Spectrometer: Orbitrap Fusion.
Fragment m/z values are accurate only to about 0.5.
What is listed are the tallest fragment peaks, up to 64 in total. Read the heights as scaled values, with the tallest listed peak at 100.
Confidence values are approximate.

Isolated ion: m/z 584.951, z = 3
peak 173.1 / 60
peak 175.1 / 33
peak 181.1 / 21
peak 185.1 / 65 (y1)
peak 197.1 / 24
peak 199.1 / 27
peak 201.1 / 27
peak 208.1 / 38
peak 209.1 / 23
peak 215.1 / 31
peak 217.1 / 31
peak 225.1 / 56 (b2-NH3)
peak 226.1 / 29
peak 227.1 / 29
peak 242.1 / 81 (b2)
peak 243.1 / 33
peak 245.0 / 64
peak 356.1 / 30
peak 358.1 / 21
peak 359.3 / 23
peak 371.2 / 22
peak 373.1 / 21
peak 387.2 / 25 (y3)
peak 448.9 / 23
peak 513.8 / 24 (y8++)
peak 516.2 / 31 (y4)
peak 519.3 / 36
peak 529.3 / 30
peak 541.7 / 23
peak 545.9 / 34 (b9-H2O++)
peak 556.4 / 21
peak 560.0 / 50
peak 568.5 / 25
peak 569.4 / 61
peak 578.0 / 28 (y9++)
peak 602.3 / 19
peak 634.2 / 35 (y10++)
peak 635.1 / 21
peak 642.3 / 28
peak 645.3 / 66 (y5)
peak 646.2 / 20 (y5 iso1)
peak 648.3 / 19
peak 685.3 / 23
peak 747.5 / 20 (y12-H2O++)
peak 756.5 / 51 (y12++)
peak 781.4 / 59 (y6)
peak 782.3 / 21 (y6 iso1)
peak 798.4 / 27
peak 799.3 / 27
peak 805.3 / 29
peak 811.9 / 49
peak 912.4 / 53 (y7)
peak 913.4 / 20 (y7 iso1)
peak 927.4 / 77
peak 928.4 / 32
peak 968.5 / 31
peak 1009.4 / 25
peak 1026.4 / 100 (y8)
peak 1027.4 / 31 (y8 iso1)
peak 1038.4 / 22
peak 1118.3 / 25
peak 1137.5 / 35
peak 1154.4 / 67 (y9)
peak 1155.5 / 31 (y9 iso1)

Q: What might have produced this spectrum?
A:
#1 LQDEIQNMK[Label:13C(6)15N(2)]EEMAR[Label:13C(6)15N(4)] | 0.99

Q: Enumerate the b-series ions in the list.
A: b2.

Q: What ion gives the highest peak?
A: m/z: 1026.4 | Ion: y8 | Description: the last 8 residues (NMKEEMAR), charge 1+

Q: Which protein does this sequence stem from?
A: Vimentin (VIM, P08670), residues 365 to 378.

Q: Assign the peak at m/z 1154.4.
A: The signal at m/z 1154.4 is annotated y9: the last 9 residues (QNMKEEMAR), charge 1+.